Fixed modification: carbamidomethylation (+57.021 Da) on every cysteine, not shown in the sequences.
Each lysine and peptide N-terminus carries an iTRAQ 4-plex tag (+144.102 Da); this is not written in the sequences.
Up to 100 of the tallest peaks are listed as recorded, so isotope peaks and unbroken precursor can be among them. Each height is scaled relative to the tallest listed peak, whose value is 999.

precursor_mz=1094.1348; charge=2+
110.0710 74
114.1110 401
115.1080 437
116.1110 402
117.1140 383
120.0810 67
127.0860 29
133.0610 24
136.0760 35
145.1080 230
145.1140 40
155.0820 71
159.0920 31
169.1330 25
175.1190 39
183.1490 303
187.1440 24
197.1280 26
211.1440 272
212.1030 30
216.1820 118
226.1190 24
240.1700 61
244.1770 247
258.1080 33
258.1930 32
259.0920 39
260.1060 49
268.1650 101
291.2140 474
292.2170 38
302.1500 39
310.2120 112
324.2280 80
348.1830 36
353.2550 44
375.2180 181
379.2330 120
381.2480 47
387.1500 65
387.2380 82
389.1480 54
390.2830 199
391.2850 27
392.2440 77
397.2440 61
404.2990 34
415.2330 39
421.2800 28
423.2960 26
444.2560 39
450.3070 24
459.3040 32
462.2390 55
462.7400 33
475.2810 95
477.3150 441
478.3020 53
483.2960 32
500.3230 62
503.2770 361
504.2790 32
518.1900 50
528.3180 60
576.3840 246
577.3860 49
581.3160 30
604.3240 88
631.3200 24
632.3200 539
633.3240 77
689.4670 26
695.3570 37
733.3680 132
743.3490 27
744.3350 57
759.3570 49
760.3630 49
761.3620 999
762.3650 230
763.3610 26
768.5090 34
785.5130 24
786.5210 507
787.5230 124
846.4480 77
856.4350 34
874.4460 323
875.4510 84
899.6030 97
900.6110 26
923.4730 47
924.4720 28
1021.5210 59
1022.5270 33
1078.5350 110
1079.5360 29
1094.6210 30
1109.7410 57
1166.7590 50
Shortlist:
  VMQEEIFGPILPIVSVK - 0.99
Chemical formula: C97[13C]6H171N21[15N]2O26S; Theoretical neutral mass: 2186.2628 Da; Precursor mass error: -3.6 ppm; Share of listed intensity explained: 86%; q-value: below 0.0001; Neutral mass: 2186.255 Da; Residues the ladder does not order: P9-I10
Fragment assignments:
| m/z | ion |
|---|---|
| 761.3620 | b5 |
| 632.3200 | b4 |
| 786.5210 | y6 |
| 291.2140 | y1 |
| 477.3150 | y3 |
| 115.1080 | tag reporter |
| 116.1110 | tag reporter |
| 114.1110 | tag reporter |
| 117.1140 | tag reporter |
| 503.2770 | b3 |
| 874.4460 | b6 |
| 183.1490 | PI-CO internal |
| 211.1440 | PI internal |
| 244.1770 | b1 |
| 576.3840 | y4 |
| 145.1080 | cleaved tag |
| 762.3650 | b5 isotope |
| 390.2830 | y2 |
| 375.2180 | b2 |
| 733.3680 | a5 |
| 787.5230 | y6 isotope |
| 216.1820 | a1 |
| 310.2120 | PIV internal |
| 1078.5350 | b8 |
| 268.1650 | GPI internal |
| 899.6030 | y7 |
| 475.2810 | a3 |
| 604.3240 | a4 |
| 875.4510 | b6 isotope |
| 324.2280 | PIL internal |
| 633.3240 | b4 isotope |
| 846.4480 | a6 |
| 155.0820 | GP internal |
| 120.0810 | imm(F) |
| 387.1500 | QEE internal |
| 397.2440 | PIVS internal |
| 1021.5210 | b7 |
| 744.3350 | b5-NH3 |
| 1109.7410 | y9 |
| 389.1480 | MQE internal |
| 518.1900 | MQEE internal |
| 1166.7590 | y10 |
| 577.3860 | y4 isotope |
| 260.1060 | MQ internal |
| 381.2480 | GPIL internal |
| 259.0920 | EE internal |
| 302.1500 | FGP internal |
| 415.2330 | IFGP internal |
| 292.2170 | y1 isotope |
| 856.4350 | b6-H2O |
| 768.5090 | y6-H2O |
| 258.1080 | QE internal |
| 1022.5270 | b7 isotope |
| 459.3040 | y3-H2O |
| 504.2790 | b3 isotope |
| 1079.5360 | b8 isotope |
| 127.0860 | GP-CO internal |
| 421.2800 | PILP internal |
| 743.3490 | b5-H2O |
| 391.2850 | y2 isotope |
| 423.2960 | LPIV internal |
| 689.4670 | y5 |
| 900.6110 | y7 isotope |

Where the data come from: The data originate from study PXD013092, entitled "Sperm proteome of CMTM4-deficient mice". Species: Mus musculus. Experimental condition: material: sperm; itraq mix: Cmtm4 knockout and wild type. Protease: trypsin. Acquisition was done on Q Exactive.